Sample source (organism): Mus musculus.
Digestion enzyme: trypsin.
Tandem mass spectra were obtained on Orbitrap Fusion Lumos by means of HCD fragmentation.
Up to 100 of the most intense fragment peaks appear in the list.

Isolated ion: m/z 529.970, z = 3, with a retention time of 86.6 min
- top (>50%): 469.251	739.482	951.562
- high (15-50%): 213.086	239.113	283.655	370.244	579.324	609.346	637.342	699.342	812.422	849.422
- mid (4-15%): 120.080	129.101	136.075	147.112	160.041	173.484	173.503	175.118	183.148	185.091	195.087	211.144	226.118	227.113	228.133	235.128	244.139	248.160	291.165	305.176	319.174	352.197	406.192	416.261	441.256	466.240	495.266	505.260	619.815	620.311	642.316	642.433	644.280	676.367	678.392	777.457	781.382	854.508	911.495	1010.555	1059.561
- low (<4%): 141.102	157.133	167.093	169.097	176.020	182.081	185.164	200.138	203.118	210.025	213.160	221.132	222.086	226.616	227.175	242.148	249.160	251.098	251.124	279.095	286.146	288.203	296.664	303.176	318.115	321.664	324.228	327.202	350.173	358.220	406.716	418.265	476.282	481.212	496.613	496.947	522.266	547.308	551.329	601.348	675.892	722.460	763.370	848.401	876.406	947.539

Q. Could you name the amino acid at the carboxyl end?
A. Arginine, i.e. R.

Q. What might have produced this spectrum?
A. SRPQPAPDPLLLQR (secure)

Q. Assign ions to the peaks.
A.
- PA-CO internal, 141.102
- PA internal, 169.097
- y_1, 175.118
- PL-CO internal, 183.148
- PD-CO internal, 185.091
- PL internal, 211.144
- PD internal, 213.086
- PQ internal, 226.118
- b_4-NH3^2, 226.616
- b_2-NH3, 227.113
- LL internal, 227.175
- b_4^2, 235.128
- LQ internal, 242.148
- b_2, 244.139
- b_5^2, 283.655
- y_2, 303.176
- b_6^2, 319.174
- PLL internal, 324.228
- y_6^2, 370.244
- y_3, 416.261
- a_4, 441.256
- b_4, 469.251
- y_8^2, 476.282
- y_10-H2O^2, 551.329
- a_6, 609.346
- b_6-NH3, 620.311
- b_6, 637.342
- y_5, 642.433
- y_6-NH3, 722.460
- y_6, 739.482
- b_8, 849.422
- y_7, 854.508
- y_8, 951.562
- b_10, 1059.561